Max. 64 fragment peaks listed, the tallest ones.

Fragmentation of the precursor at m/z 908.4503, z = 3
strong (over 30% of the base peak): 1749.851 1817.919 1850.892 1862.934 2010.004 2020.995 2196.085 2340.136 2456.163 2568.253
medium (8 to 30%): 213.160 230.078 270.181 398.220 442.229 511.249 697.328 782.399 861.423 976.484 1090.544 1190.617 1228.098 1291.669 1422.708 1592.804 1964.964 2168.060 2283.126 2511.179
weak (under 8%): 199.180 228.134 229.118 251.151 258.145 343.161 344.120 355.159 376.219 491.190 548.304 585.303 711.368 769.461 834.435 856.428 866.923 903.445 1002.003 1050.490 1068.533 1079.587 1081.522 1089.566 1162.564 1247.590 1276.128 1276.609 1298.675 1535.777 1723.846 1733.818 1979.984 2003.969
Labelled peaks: 376.219 (y3); 548.304 (y5); 711.368 (y6); 782.399 (y7); 976.484 (y8); 1089.566 (y9); 1190.617 (y10); 1291.669 (y11); 1422.708 (y12); 1535.777 (y13); 1592.804 (y14); 861.423 (y15 2+); 1850.892 (y16); 2020.995 (y18); 2168.060 (y19); 2511.179 (y22); 213.160 (b2); 442.229 (b4); 258.145 (y2-NH3); 2003.969 (y18-NH3); 1002.003 (y18-H2O 2+); 1247.590 (y22-NH3 2+); 856.428 (b8-NH3); 343.161 (internal-IND); 344.120 (internal-NDN); 491.190 (internal-NDNF)
Peptide: VINDNFGLEEGLMTTIH[Carbamidomethyl]AYTATQK
Estimated confidence: 90%
Runners-up: n/a
PTMs: carbamidomethylation on H17
Elemental formula: C119H187N31O40S
Mass error: +0.7 ppm
Backbone bonds with an ion: 17 of 23
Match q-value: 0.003
Protein match: Glyceraldehyde-3-phosphate dehydrogenase (NEMVEDRAFT_v1g243086, A7S5Y2)
Species: Nematostella vectensis
Measured neutral mass: 2722.329 Da

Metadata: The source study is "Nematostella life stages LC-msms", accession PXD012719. This sample is of Nematostella vectensis origin. The protease here was trypsin. Measurements were performed with Q Exactive as the instrument. Fragment m/z values are singly charged equivalents where a charge could be assigned, and as recorded otherwise.